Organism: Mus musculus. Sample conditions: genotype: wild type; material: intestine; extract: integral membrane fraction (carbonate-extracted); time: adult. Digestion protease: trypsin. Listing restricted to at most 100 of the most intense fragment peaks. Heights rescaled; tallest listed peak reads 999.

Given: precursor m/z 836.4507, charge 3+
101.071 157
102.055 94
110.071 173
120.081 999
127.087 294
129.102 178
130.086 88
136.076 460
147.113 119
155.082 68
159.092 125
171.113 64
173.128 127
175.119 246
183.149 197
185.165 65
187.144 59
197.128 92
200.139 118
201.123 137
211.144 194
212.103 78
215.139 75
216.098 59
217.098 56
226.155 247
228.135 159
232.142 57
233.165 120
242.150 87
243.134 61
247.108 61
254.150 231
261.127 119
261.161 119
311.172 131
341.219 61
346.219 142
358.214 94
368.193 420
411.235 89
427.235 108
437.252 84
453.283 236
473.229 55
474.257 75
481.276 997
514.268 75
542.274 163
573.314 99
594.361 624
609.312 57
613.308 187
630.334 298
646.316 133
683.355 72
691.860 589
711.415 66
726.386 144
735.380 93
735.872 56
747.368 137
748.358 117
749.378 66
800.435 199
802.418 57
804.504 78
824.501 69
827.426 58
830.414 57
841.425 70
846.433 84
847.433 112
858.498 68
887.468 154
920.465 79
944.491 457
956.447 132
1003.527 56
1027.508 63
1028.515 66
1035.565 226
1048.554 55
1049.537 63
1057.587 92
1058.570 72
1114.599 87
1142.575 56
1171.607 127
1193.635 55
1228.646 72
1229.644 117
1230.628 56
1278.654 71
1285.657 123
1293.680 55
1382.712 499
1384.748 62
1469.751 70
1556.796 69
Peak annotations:
175.119 y1
232.142 y2
573.314 y7
630.334 y8
800.435 y10
887.468 y11
944.491 y12
1057.587 y13
1114.599 y14
1171.607 y15
1228.646 y16
1285.657 y17
1382.712 y18
691.860 y18 2+
1469.751 y19
735.380 y19 2+
1556.796 y20
155.082 b1
254.150 b2
311.172 b3
368.193 b4
481.276 b5
594.361 b6
804.504 b8
613.308 y8-NH3
726.386 y9-NH3
683.355 y18-NH3 2+
127.087 a1
226.155 a2
453.283 a5
171.113 int. GL
183.149 int. LP-CO
211.144 int. LP
212.103 int. PGG
228.135 int. GGL
233.165 int. LF-CO
261.161 int. LF
341.219 int. GGLL
358.214 int. PLF
120.081 Imm-F
Proposed peptides:
1. [Carbamidomethyl]-PVGGLLPLFSSPGGGGLGSGLGGGLGGGR [90%]
Molecular formula: C110H179N33O34 | Precursor mass error: +0.4 ppm | Intensity explained: 61% | Precursor neutral mass: 2506.330 Da